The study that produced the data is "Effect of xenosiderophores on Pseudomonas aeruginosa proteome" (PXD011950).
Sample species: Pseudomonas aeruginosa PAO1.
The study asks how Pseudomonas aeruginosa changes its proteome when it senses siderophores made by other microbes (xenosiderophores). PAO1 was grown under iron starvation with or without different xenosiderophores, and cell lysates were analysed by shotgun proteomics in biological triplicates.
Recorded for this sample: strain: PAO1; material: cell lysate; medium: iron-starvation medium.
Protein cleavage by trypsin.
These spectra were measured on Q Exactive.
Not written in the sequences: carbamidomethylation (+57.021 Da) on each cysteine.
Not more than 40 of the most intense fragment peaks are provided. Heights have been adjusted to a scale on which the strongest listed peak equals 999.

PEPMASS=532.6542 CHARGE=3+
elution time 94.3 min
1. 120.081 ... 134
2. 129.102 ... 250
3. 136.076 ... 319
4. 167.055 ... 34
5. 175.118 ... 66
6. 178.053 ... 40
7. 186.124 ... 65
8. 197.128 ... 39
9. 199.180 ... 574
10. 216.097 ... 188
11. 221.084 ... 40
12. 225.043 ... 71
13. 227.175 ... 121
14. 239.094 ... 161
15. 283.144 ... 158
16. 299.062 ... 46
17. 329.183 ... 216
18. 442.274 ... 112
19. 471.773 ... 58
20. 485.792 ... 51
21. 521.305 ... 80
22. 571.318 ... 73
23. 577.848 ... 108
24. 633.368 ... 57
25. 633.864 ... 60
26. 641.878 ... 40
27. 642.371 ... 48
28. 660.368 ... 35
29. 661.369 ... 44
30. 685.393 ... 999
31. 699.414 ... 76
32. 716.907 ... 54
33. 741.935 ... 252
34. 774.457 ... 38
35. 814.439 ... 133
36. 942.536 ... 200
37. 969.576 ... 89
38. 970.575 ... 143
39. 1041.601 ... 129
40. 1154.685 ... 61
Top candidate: IISQLVKDKELGPR
Chance of being right: 0.99
Competing matches: n/a
Formula: C71H126N20O21; Theoretical neutral mass: 1594.9406 Da; Intensity explained: 64%; Bonds covered: 10 of 13; From protein: Pyruvate dehydrogenase E1 component (aceE, Q59637); Location: 495-508; Organism: Pseudomonas aeruginosa; Residues whose order the peaks leave open: Q4-L5, L11-P13
Ion assignments: {"y1+": 175.118, "y5+": 571.318, "y6+": 699.414, "y7+": 814.439, "y8+": 942.536, "y8++": 471.773, "y9+": 1041.601, "y9++": 521.305, "y11++": 641.878, "y12++": 685.393, "y13++": 741.935, "b2+": 227.175, "b10+": 1154.685, "b10++": 577.848, "y11-NH3++": 633.368, "a2+": 199.180, "int. SQ": 216.097, "int. ISQ": 329.183, "y11-NH3++ M+1": 633.864}